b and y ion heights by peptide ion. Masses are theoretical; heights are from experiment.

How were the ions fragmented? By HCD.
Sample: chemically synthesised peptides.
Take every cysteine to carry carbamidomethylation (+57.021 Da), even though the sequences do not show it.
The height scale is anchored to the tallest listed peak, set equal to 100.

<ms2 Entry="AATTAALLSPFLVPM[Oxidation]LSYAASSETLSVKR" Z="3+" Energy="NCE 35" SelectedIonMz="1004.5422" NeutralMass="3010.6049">
<mz_array>143.081 175.119 244.129 303.214 345.177 416.214 487.251 489.314 600.335 602.398 703.446 878.451 919.521 1006.553 1077.590 1148.627 1398.722 1511.806 1755.895</mz_array>
<intensity_array>41 100 69 21 42 47 51 31 35 13 27 34 34 71 90 83 85 34 80</intensity_array>
<label>"b2" "y1" "b3" "y2" "b4" "b5" "b6" "y4" "b7" "y5" "y6" "y16++" "y8" "y9" "y10" "y11" "y13" "y14" "y16"</label>
</ms2>

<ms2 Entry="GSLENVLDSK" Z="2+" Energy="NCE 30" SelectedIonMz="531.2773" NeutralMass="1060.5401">
<mz_array>145.061 147.113 234.145 258.145 349.172 387.187 459.251 462.256 501.230 502.767 561.324 600.299 675.367 713.383 804.410 917.494</mz_array>
<intensity_array>10 16 45 8 36 7 24 42 2 2 21 5 87 1 100 26</intensity_array>
<label>"b2" "y1" "y2" "b3" "y3" "b4" "y8++" "y4" "b5" "y9++" "y5" "b6" "y6" "b7" "y7" "y8"</label>
</ms2>

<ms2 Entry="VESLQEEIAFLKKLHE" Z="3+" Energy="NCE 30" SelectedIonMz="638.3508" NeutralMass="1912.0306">
<mz_array>148.060 229.118 285.119 316.150 384.242 398.203 429.234 457.777 493.295 526.298 549.837 557.293 614.358 654.393 678.880 742.909 767.477 799.451 815.378 842.967 907.488 914.546 985.583 1098.667 1227.710 1356.752 1484.811</mz_array>
<intensity_array>3 63 22 16 1 6 1 3 5 10 5 1 9 10 21 29 10 15 1 100 26 12 14 6 4 5 1</intensity_array>
<label>"y1" "b2" "y2" "b3" "y6++" "y3" "b4" "y7++" "y8++" "y4" "y9++" "b5" "y10++" "y5" "y11++" "y12++" "y6" "y13++" "b7" "y14++" "y15++" "y7" "y8" "y9" "y10" "y11" "y12"</label>
</ms2>

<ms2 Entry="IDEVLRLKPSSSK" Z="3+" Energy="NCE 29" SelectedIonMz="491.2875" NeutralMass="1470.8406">
<mz_array>147.113 229.118 234.145 253.134 321.177 358.161 363.711 408.209 451.775 457.229 484.300 505.262 508.317 532.827 557.851 622.372 633.357 663.375 679.886 726.414 746.441 839.499 967.594 1015.626</mz_array>
<intensity_array>2 9 1 2 1 3 1 1 1 1 1 12 5 1 7 38 1 1 100 1 1 1 1 1</intensity_array>
<label>"y1" "b2" "y2" "y5++" "y3" "b3" "b6++" "y4" "y8++" "b4" "b8++" "y5" "y9++" "b9++" "y10++" "y11++" "y6" "b12++" "y12++" "b6" "y7" "b7" "b8" "y9"</label>
</ms2>

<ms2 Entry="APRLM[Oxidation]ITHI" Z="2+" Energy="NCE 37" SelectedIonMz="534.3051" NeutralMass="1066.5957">
<mz_array>132.102 269.161 293.163 370.208 400.228 468.758 585.318 698.402 799.449</mz_array>
<intensity_array>17 100 37 25 16 18 29 27 68</intensity_array>
<label>"y1" "y2" "b5++" "y3" "b7++" "b8++" "b5" "b6" "b7"</label>
</ms2>

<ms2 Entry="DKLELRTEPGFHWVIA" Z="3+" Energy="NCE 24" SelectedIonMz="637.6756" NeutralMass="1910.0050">
<mz_array>203.139 244.129 302.207 463.748 488.287 493.269 570.306 599.340 643.841 712.370 713.385 777.907 805.410 834.449 854.944 911.486</mz_array>
<intensity_array>39 10 2 4 3 12 100 15 4 32 10 12 20 27 56 10</intensity_array>
<label>"y2" "b2" "y3" "y8++" "y4" "b8++" "b10++" "b5" "b11++" "b12++" "y12++" "y13++" "b13++" "y14++" "b14++" "b15++"</label>
</ms2>